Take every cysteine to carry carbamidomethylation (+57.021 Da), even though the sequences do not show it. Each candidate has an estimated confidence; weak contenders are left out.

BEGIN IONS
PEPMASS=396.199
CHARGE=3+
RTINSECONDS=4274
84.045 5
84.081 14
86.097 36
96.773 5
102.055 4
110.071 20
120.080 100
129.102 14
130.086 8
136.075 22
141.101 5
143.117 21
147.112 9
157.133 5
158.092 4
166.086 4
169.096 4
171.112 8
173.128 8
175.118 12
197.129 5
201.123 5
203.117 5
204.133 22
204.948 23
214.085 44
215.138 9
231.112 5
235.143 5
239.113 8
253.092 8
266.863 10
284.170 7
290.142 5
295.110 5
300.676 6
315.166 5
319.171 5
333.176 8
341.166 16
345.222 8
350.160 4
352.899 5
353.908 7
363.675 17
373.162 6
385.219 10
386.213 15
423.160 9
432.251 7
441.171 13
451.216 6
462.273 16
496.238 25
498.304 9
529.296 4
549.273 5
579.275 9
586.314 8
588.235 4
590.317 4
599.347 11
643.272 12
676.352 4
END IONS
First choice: HDSTFTLTHK (secure)
Modified residues: none
Formula: C52H79N15O17
Calculated mass: 1185.5778 Da
Intensity explained: 37%
Bond coverage: 7 of 9
Annotation: 84.081 imm(K-NH3), 86.097 imm(L/I), 110.071 imm(H), 120.080 imm(F), 129.102 y1-H2O, 130.086 y1-NH3, 147.112 y1, 253.092 b2, 284.170 y2, 385.219 y3, 423.160 b4-H2O, 441.171 b4, 498.304 y4, 588.235 b5, 599.347 y5

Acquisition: Proteins were digested with trypsin. The fragmentation method was HCD, and the measurements were made on Q Exactive.